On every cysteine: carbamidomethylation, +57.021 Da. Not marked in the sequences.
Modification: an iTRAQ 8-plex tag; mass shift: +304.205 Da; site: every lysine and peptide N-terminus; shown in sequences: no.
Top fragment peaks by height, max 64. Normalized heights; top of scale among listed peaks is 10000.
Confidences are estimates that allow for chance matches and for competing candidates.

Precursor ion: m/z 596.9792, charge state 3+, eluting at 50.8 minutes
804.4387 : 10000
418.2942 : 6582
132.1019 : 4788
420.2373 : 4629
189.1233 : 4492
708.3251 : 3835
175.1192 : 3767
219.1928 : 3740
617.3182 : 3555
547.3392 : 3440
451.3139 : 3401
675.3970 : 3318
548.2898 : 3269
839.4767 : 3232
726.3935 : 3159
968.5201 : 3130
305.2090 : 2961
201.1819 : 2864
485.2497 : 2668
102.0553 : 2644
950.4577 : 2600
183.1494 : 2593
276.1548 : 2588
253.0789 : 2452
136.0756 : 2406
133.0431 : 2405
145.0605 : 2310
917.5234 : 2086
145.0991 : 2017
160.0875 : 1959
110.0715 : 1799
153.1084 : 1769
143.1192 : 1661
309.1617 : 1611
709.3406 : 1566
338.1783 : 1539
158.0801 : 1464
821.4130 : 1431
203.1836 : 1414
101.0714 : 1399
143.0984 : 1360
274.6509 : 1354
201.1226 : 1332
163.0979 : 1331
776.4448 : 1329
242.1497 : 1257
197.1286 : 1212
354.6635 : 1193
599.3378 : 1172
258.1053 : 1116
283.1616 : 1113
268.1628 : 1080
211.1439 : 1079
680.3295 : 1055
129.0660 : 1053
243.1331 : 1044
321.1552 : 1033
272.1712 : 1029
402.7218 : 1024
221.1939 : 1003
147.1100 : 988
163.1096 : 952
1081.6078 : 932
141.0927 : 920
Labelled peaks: Imm-Q at 101.0714, Imm-E at 102.0553, Imm-C(cam) at 133.0431, Imm-Y at 136.0756, y(1) at 175.1192, y(3)^2 at 243.1331, y(2)-NH3 at 321.1552, y(2) at 338.1783, b(1) at 420.2373, y(3) at 485.2497, b(2) at 548.2898, a(3) at 680.3295, b(3) at 708.3251, y(5) at 726.3935, b(4) at 821.4130, y(6) at 839.4767, b(5) at 950.4577, y(7) at 968.5201, y(8) at 1081.6078
Interpretation: DQCLELQLFYR [confident]
PTMs: only the fixed ones
Chemical formula: C73[13C]7H125N20[15N]O23S
Mass error: -1.4 ppm
Explained intensity: 32%
Bonds covered: 9 of 10
Taxon: Penaeus vannamei

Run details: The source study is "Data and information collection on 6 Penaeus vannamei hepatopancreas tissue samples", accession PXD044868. Species sampled: Penaeus vannamei. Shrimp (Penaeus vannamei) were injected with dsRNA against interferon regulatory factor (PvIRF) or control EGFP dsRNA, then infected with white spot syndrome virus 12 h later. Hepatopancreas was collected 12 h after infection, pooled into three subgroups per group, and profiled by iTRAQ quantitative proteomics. The sample: material: hepatopancreas; treatment: white spot syndrome virus infection; time: 12 h post infection. The protease used was trypsin. Note that the instrument was Q Exactive HF.